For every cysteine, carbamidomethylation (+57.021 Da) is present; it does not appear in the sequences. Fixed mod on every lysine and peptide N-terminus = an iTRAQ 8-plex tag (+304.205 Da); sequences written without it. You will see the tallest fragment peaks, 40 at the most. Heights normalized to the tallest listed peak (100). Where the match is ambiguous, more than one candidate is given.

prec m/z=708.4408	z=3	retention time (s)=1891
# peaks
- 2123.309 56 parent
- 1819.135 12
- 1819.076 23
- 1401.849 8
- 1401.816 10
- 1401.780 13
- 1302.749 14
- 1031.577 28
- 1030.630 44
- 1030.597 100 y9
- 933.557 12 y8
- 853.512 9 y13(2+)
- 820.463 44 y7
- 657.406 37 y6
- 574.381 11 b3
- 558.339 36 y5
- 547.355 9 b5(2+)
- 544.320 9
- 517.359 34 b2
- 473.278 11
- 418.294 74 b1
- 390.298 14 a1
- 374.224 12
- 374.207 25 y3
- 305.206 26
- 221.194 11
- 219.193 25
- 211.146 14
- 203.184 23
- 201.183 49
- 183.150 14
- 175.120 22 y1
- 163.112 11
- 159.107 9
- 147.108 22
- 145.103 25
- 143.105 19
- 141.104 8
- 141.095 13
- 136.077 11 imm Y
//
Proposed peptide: IVGSKPLYVALAQR (firm)
Modifications: only the fixed ones
Molecular formula: C84[13C]14H167N25[15N]2O24
Calculated monoisotopic mass: 2122.3088 Da
Matched intensity: 52%
Bonds covered: 10 of 13
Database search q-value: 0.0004
Protein: Polyadenylate-binding protein (Pabpc4, Q6PHQ9)
Location: 357-370
Protein's organism: Mus musculus
Stretches of unproven order: S4-K5, A10-L11, A12-Q13

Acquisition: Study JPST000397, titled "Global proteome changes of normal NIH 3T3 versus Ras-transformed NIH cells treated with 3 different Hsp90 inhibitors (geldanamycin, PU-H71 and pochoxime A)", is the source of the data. The specimen is from Mus musculus. Recorded for this sample: material: cultured fibroblast cells; time: 24 h treatment; medium: DMEM with 10% fetal bovine serum; mixed in run: normal NIH-3T3 and Ras-transformed NIH-3T3 cells treated with vehicle (DMSO), geldanamycin, PU-H71 or pochoxime A. The proteins underwent trypsin digestion. Spectra were acquired on TripleTOF 5600.